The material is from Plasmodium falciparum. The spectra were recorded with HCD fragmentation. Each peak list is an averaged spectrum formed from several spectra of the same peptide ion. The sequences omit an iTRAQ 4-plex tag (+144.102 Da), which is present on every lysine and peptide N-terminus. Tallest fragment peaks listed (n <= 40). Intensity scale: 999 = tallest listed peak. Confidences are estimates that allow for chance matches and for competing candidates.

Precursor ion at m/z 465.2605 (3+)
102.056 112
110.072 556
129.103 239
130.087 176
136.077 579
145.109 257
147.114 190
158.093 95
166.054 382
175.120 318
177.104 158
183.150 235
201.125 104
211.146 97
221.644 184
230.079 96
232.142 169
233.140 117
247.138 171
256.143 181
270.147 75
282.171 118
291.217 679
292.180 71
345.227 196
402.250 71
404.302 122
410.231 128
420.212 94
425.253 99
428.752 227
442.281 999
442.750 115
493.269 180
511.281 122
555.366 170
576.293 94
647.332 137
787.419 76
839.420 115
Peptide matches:
  HQTVNDLPIGR | 99%
Formula: C57[13C]3H100N19[15N]O18 | Explained intensity: 56% | Bond coverage: 8 of 10 | Order taken from the database: V4-D6
Fragment ions: 110.072 [Imm-H], 145.109 [whole tag], 158.093 [y1-17], 175.120 [y1], 183.150 [internal LP-28], 201.125 [internal TV], 211.146 [internal LP], 221.644 [y4^2], 230.079 [internal ND], 232.142 [y2], 247.138 [b3-18^2], 256.143 [b3^2], 282.171 [b1], 345.227 [y3], 410.231 [b2], 420.212 [b6^2], 425.253 [y4-17], 442.281 [y4], 493.269 [b3-18], 511.281 [b3], 555.366 [y5], 839.420 [b6]